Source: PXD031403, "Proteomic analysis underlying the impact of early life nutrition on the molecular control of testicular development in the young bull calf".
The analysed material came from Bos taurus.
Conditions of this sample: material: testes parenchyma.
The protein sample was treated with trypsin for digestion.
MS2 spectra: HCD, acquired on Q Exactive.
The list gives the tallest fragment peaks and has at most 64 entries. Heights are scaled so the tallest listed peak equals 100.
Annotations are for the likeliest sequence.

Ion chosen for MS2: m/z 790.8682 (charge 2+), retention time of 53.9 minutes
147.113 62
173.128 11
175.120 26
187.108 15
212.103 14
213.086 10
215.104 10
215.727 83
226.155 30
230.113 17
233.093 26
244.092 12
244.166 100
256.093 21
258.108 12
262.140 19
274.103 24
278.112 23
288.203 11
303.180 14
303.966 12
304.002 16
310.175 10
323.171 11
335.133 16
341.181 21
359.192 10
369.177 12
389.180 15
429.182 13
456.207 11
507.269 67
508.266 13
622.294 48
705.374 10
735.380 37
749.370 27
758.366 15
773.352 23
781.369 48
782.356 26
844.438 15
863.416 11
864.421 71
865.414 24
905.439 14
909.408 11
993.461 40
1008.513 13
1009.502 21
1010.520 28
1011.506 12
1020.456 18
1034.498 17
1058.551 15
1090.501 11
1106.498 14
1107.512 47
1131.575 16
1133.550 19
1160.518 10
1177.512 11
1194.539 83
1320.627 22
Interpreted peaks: 175.120 = y1, 303.180 = y2, 507.269 = y4, 622.294 = y5, 735.380 = y6, 864.421 = y7, 993.461 = y8, 1107.512 = y9, 1194.539 = y10, 274.103 = b3, 1177.512 = y10-NH3, 256.093 = b3-H2O, 369.177 = b4-H2O, 456.207 = b5-H2O, 782.356 = precursor-NH3++
Proposed peptides:
1. EGSLSNEELDGFQR [very likely]
Mods: none; Monoisotopic mass: 1579.7114 Da; Error: +6.6 ppm; Intensity explained: 35%; Backbone bonds with an ion: 10 of 13; Organism: Bos taurus; Observed mass: 1579.722 Da; Residues the ladder does not order: E1-S3, G11-F12